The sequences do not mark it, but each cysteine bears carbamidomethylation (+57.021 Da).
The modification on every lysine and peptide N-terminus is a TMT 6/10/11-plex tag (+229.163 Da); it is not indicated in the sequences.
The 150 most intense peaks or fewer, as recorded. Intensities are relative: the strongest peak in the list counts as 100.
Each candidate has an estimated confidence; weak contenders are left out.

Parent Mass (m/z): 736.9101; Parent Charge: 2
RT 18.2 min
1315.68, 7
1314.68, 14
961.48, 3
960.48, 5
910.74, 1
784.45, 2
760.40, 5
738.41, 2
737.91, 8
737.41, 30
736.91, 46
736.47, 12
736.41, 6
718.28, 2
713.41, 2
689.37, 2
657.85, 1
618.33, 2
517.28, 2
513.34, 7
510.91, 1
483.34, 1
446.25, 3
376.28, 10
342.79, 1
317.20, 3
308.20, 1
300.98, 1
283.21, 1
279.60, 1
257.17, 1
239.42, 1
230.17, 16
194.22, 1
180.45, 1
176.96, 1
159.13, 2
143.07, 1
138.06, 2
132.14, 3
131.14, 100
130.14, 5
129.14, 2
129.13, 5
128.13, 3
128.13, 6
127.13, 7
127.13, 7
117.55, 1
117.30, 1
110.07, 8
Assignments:
y1	376.28
y2	513.34
y4	713.41
y5	784.45
b1	317.20
b2	446.25
b3	517.28
b4	618.33
b5	689.37
b6	760.40
b8	960.48
p 2+	736.91
immonium H	110.07
intact tag	230.17
tag reporter	127.13
tag reporter	127.13
tag reporter	128.13
tag reporter	128.13
tag reporter	129.13
tag reporter	129.14
tag reporter	130.14
tag reporter	131.14
tag reporter iso1	132.14
p 2+ iso1	737.41
p 2+ iso2	737.91
p 2+ iso3	738.41
b8 iso1	961.48
Putative peptide: SEATAAAEHK
Match confidence: 0.99
Also possible: n/a
Modified residues: only the fixed ones
Elemental formula: C57[13C]8H107N15[15N]2O21
Bond coverage: 8 of 9
Measured neutral mass: 1471.806 Da
Stretches of unproven order: A7-E8

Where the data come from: The sample originates from Oreochromis niloticus niloticus. Protease: trypsin. Run on Q Exactive, fragmented with HCD.